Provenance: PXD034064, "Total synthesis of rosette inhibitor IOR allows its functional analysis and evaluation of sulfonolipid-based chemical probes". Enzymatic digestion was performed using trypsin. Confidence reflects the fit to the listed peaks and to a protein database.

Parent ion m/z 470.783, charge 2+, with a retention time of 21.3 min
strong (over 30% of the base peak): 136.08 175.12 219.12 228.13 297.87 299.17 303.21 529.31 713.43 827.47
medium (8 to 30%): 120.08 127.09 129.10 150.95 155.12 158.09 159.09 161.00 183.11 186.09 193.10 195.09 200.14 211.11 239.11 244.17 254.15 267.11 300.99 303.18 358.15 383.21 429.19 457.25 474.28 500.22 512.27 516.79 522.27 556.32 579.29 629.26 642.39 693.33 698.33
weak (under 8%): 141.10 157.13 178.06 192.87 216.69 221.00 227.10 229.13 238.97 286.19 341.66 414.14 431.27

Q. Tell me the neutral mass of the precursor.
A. First m/z − 1.00728, then × 2: 939.551 Da.

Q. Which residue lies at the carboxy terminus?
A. Arginine, written R.

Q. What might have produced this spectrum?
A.
1) INALPEKR	confident

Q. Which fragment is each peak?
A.
- y1-NH3, 158.09
- y1, 175.12
- internal NA, 186.09
- a2, 200.14
- b2-NH3, 211.11
- internal PE, 227.10
- b2, 228.13
- y2-NH3, 286.19
- b3, 299.17
- y2, 303.21
- y4, 529.31
- y5, 642.39
- y6, 713.43
- y7, 827.47